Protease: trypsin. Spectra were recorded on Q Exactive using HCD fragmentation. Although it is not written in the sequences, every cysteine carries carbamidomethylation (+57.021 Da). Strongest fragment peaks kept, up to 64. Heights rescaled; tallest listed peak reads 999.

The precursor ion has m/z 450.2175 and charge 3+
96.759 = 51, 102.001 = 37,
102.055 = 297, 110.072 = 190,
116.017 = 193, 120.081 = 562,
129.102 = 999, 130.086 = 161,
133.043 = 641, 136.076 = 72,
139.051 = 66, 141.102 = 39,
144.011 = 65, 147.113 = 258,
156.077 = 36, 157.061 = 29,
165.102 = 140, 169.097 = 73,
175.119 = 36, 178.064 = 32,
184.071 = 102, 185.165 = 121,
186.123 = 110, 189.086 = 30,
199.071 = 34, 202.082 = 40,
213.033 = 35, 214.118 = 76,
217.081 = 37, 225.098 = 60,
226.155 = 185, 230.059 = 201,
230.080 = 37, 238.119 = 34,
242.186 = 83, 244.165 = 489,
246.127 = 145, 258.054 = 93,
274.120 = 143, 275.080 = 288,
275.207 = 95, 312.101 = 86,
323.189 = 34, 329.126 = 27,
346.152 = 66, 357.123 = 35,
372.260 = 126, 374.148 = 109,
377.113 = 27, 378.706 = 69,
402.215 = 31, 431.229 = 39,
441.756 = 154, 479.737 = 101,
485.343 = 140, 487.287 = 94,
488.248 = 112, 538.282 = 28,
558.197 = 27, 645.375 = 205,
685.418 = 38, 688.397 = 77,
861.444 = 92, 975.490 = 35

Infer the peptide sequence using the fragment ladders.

The precursor sits at m/z 450.2175 with charge 3+, so the neutral mass is 1347.631 Da.

y series, C-terminal residue first, counted from water plus a proton (19.018):
y1 147.113: +128.095 = K
y2 244.165: +97.052 = P
y3 372.260: +128.095 = K
y4 485.343: +113.083 = L/I
y5 645.375: +160.032 = C(+57.02)
y7 861.444: +216.069 = a gap (could be D + T, or E + S, in either order)
y8 975.490: +114.046 = N
Subtracting the last y ion from MH+: 373.15 = a stretch of undetermined residues

Starting from a proton (1.007), the b series reads from the N-terminus:
b2 275.080: +274.073 = a gap (could be C(+57.02) + N, in either order)
b3 374.148: +99.068 = V

Result: [gap 274.073]VN[gap 216.069]CLKPK, incomplete where a mass is shown. L stands for leucine or isoleucine, which have the same mass.

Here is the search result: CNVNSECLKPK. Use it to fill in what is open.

274.073 = C[Carbamidomethyl]N (calculated 274.074)
216.069 = SE (calculated 216.075)
Whole peptide: calculated 1347.628 Da, measured 1347.631.

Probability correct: 99%
Marked peaks: y1 = 147.113, y2 = 244.165, y3 = 372.260, y4 = 485.343, y5 = 645.375, y5++ = 323.189, y7 = 861.444, y7++ = 431.229, y8 = 975.490, y8++ = 488.248, b2 = 275.080, b3 = 374.148, y1-H2O = 129.102, y1-NH3 = 130.086, y2-H2O = 226.155, y6-H2O++ = 378.706, y8-NH3++ = 479.737, b2-NH3 = 258.054, b3-NH3 = 357.123, b5-NH3 = 558.197, a1 = 133.043, a3 = 346.152, int SEC = 377.113, int CLK = 402.215, Imm-E = 102.055